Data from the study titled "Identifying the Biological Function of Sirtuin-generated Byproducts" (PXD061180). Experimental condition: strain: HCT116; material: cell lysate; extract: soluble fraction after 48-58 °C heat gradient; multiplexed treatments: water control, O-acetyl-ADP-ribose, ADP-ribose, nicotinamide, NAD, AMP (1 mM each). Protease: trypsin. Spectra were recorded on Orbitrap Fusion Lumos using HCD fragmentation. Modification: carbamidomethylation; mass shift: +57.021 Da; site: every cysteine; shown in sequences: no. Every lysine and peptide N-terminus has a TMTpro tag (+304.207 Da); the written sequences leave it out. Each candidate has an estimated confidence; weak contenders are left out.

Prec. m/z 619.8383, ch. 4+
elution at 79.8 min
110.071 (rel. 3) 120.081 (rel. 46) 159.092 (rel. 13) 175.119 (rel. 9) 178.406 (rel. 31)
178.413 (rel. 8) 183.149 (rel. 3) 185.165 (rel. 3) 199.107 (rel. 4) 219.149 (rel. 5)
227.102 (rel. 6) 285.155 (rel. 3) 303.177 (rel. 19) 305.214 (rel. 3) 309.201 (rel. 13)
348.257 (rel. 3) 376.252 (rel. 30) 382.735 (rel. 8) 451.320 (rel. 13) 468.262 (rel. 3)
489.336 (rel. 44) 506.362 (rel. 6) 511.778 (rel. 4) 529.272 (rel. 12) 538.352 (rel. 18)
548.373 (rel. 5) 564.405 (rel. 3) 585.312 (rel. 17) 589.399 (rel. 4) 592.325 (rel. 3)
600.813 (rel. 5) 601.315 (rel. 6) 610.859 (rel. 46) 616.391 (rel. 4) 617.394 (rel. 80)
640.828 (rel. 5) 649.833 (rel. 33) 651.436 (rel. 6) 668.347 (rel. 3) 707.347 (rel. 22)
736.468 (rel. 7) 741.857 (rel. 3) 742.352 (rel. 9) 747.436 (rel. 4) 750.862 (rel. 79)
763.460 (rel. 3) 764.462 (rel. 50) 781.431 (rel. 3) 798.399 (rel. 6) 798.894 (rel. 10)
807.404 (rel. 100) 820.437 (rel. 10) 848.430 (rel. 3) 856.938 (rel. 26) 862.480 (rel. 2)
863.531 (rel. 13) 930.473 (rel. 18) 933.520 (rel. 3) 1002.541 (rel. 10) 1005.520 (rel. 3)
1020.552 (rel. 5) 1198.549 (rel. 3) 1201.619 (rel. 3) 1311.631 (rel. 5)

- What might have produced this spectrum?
  AIQFVLSDEFSHLRPEQR
Probability: 99%

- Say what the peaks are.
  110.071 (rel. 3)[immonium H] 120.081 (rel. 46)[immonium F] 159.092 (rel. 13)[unknown] 175.119 (rel. 9)[y1] 178.406 (rel. 31)[unknown]
178.413 (rel. 8)[unknown] 183.149 (rel. 3)[unknown] 185.165 (rel. 3)[unknown] 199.107 (rel. 4)[PE-CO internal] 219.149 (rel. 5)[unknown]
227.102 (rel. 6)[PE internal] 285.155 (rel. 3)[unknown] 303.177 (rel. 19)[y2] 305.214 (rel. 3)[whole tag] 309.201 (rel. 13)[unknown]
348.257 (rel. 3)[a1] 376.252 (rel. 30)[b1] 382.735 (rel. 8)[unknown] 451.320 (rel. 13)[unknown] 468.262 (rel. 3)[y7²⁺]
489.336 (rel. 44)[b2] 506.362 (rel. 6)[unknown] 511.778 (rel. 4)[y8²⁺] 529.272 (rel. 12)[y4] 538.352 (rel. 18)[unknown]
548.373 (rel. 5)[unknown] 564.405 (rel. 3)[unknown] 585.312 (rel. 17)[y9²⁺] 589.399 (rel. 4)[a3] 592.325 (rel. 3)[unknown]
600.813 (rel. 5)[unknown] 601.315 (rel. 6)[unknown] 610.859 (rel. 46)[unknown] 616.391 (rel. 4)[unknown] 617.394 (rel. 80)[b3]
640.828 (rel. 5)[y10-H2O²⁺] 649.833 (rel. 33)[y10²⁺] 651.436 (rel. 6)[unknown] 668.347 (rel. 3)[y5-NH3] 707.347 (rel. 22)[y11²⁺]
736.468 (rel. 7)[a4] 741.857 (rel. 3)[y12-H2O²⁺] 742.352 (rel. 9)[y12-NH3²⁺] 747.436 (rel. 4)[b4-NH3] 750.862 (rel. 79)[y12²⁺]
763.460 (rel. 3)[unknown] 764.462 (rel. 50)[b4] 781.431 (rel. 3)[y6-NH3] 798.399 (rel. 6)[y13-H2O²⁺] 798.894 (rel. 10)[y13-NH3²⁺]
807.404 (rel. 100)[y13²⁺] 820.437 (rel. 10)[unknown] 848.430 (rel. 3)[y14-NH3²⁺] 856.938 (rel. 26)[y14²⁺] 862.480 (rel. 2)[unknown]
863.531 (rel. 13)[b5] 930.473 (rel. 18)[y15²⁺] 933.520 (rel. 3)[unknown] 1002.541 (rel. 10)[unknown] 1005.520 (rel. 3)[y8-NH3]
1020.552 (rel. 5)[unknown] 1198.549 (rel. 3)[unknown] 1201.619 (rel. 3)[unknown] 1311.631 (rel. 5)[unknown]